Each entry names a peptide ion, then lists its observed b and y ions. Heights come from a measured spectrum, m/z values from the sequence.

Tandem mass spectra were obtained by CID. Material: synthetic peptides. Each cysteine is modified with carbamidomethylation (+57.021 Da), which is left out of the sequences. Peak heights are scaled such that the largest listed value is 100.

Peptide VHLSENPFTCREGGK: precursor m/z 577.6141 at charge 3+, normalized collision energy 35
204.134	1	y2
219.129	1	b4^2
237.135	13	b2
261.156	1	y3
350.219	5	b3
389.198	1	b7^2
390.198	1	y4
437.251	1	b4
477.727	1	y8^2
513.256	3	b9^2
526.253	7	y9^2
546.299	5	y5
566.293	22	b5
583.275	3	y10^2
593.271	1	b10^2
647.796	3	y11^2
671.322	3	b11^2
680.336	3	b6
691.312	16	y12^2
706.330	2	y6
735.843	3	b12^2
747.854	100	y13^2
764.354	1	b13^2
777.389	1	b7
792.865	2	b14^2
807.378	4	y7
816.383	2	y14^2
924.457	1	b8
954.446	1	y8
1025.505	1	b9
1051.499	1	y9
1165.542	1	y10
1185.536	1	b10
1294.584	1	y11

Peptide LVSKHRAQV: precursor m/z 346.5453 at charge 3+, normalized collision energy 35
118.086	1	y1
213.160	9	b2
214.647	1	b4^2
237.145	1	y4^2
246.145	1	y2
283.176	1	b5^2
300.192	1	b3
305.675	3	y5^2
317.182	1	y3
361.227	1	b6^2
369.722	1	y6^2
396.746	1	b7^2
413.238	100	y7^2
428.287	1	b4
460.775	7	b8^2
462.772	26	y8^2
473.283	1	y4
565.346	1	b5
610.342	3	y5
721.447	1	b6

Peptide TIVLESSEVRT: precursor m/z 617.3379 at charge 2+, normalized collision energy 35
215.139	10	b2
276.167	11	y2
296.158	1	y5^2
314.207	12	b3
339.674	1	y6^2
375.235	9	y3
404.196	1	y7^2
427.292	7	b4
460.738	1	y8^2
504.278	7	y4
510.272	9	y9^2
556.334	10	b5
557.809	100	b10^2
566.814	1	y10^2
591.310	11	y5
643.366	4	b6
678.342	21	y6
730.398	2	b7
807.384	23	y7
859.441	5	b8
920.468	20	y8
958.509	9	b9
1019.537	26	y9
1114.610	2	b10
1132.621	1	y10

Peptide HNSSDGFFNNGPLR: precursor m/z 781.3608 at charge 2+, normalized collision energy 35
252.109	25	b2
339.141	4	b3
373.149	1	b7^2
385.256	6	y3
409.219	5	y7^2
426.173	5	b4
442.277	16	y4
446.683	1	b8^2
511.264	3	y9^2
541.200	44	b5
556.320	12	y5
560.726	1	b10^2
568.778	1	y10^2
589.237	2	b11^2
598.222	4	b6
612.294	3	y11^2
637.763	1	b12^2
670.363	22	y6
694.305	8	b13^2
712.831	8	y13^2
745.290	12	b7
817.432	35	y7
892.358	8	b8
964.500	9	y8
1006.401	5	b9
1021.521	100	y9
1120.444	9	b10
1136.548	21	y10
1177.466	4	b11
1223.580	27	y11
1274.518	3	b12
1310.612	73	y12
1387.603	5	b13
1424.655	26	y13

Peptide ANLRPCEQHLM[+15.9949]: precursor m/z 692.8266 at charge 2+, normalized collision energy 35
279.137	8	y2
299.171	1	b3
337.152	1	y5^2
416.196	9	y3
417.168	2	y6^2
421.203	1	b7^2
455.272	15	b4
465.694	2	y7^2
485.232	6	b8^2
544.255	14	y4
552.325	2	b5
553.762	72	b9^2
600.287	7	y9^2
610.304	100	b10^2
657.308	7	y10^2
673.297	2	y5
712.356	2	b6
833.328	1	y6
841.398	25	b7
930.381	13	y7
969.457	30	b8
1086.482	2	y8
1106.516	22	b9
1199.566	1	y9
1219.600	11	b10

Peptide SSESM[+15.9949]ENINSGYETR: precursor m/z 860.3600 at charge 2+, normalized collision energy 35
276.167	9	y2
304.114	1	b3
391.146	2	b4
405.209	19	y3
413.688	1	y7^2
470.230	1	y8^2
527.252	1	y9^2
538.181	3	b5
568.273	11	y4
591.773	3	y10^2
625.294	33	y5
667.224	6	b6
712.326	45	y6
781.267	7	b7
826.369	100	y7
894.351	31	b8
939.453	25	y8
1008.394	12	b9
1053.496	31	y9
1095.426	10	b10
1152.447	3	b11
1182.539	23	y10
1315.511	11	b12
1329.574	6	y11
1416.606	6	y12
1444.553	7	b13
1545.601	4	b14
1545.649	4	y13

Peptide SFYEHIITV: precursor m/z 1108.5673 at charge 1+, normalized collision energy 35
398.171	1	b3
445.302	1	y4
527.214	1	b4
582.361	3	y5
664.273	28	b5
711.404	1	y6
777.357	100	b6
874.467	2	y7
890.441	87	b7
991.488	31	b8
1021.535	1	y8

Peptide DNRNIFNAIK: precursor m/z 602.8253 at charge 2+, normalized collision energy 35
230.077	1	b2
260.197	2	y2
296.676	1	y5^2
307.156	1	b5^2
331.234	2	y3
353.218	1	y6^2
380.690	1	b6^2
386.178	1	b3
410.240	1	y7^2
437.712	1	b7^2
445.277	2	y4
473.230	8	b8^2
488.290	1	y8^2
500.221	1	b4
529.773	1	b9^2
545.312	100	y9^2
592.345	3	y5
613.305	2	b5
705.429	1	y6
760.374	4	b6
819.472	2	y7
874.417	3	b7
945.454	16	b8
975.573	1	y8
1058.538	15	b9

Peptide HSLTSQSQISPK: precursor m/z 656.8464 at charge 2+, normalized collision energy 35
225.098	34	b2
244.166	25	y2
330.190	1	y6^2
331.198	36	y3
338.182	7	b3
371.180	2	b7^2
394.219	1	y7^2
435.209	1	b8^2
439.230	8	b4
444.282	6	y4
488.259	2	y9^2
491.751	2	b9^2
526.262	6	b5
535.267	2	b10^2
572.340	5	y5
583.794	2	b11^2
659.372	1	y6
741.353	4	b7
787.431	13	y7
869.411	10	b8
874.463	44	y8
975.511	72	y9
982.495	36	b9
1069.527	39	b10
1088.595	100	y10
1166.580	2	b11
1175.627	58	y11